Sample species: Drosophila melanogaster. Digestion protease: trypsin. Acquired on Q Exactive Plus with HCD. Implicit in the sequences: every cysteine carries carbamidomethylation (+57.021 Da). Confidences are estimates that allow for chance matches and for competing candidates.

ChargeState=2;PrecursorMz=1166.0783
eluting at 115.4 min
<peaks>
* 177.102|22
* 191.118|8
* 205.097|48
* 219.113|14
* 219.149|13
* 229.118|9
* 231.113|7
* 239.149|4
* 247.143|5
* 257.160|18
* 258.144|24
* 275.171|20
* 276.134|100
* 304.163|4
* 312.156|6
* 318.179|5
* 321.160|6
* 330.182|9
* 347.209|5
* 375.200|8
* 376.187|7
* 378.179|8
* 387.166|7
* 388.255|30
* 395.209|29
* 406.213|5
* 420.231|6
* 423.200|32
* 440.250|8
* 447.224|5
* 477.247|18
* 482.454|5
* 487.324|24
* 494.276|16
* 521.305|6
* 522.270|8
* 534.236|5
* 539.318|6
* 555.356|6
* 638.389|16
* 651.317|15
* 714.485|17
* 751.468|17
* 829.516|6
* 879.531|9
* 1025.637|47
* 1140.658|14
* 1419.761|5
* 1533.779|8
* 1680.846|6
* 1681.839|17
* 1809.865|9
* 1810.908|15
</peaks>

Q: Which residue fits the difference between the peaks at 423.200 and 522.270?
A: The observed gap, 99.070, agrees with the residue mass of valine (V), 99.068.

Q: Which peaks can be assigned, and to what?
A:
- y2 +QK, 275.171
- y3 +L, 388.255
- y4 +V, 487.324
- y6 +KV, 714.485
- y7 +D, 829.516
- y9 +PV, 1025.637
- y10 +D, 1140.658
- y13 +DDY, 1533.779
- y14 +F, 1680.846
- b2 +GF, 205.097
- b3 +A, 276.134
- b4 +F, 423.200
- b5 +V, 522.270
- b6 +E, 651.317
- y2-H2O, 257.160
- y2-NH3, 258.144
- a2, 177.102
- a4, 395.209
- a5, 494.276
- int FA-CO, 191.118
- int FA, 219.113
- int FV-CO, 219.149
- int VE, 229.118
- int FV, 247.143
- int DPV, 312.156
- int AFV, 318.179
- int FVE, 376.187
- int PVDK, 440.250
- int AFVE, 447.224
- int PVDKV, 539.318
- int PVDKVV, 638.389

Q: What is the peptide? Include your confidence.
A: GFAFVEFDDYDPVDKVVLQK, 99%

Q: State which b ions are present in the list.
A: b2, b3, b4, b5 and b6.

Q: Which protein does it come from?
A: Heterogeneous nuclear ribonucleoprotein A1 (Hrb98DE, P07909), residues 164 to 183 (other genes whose proteins hold it: 3).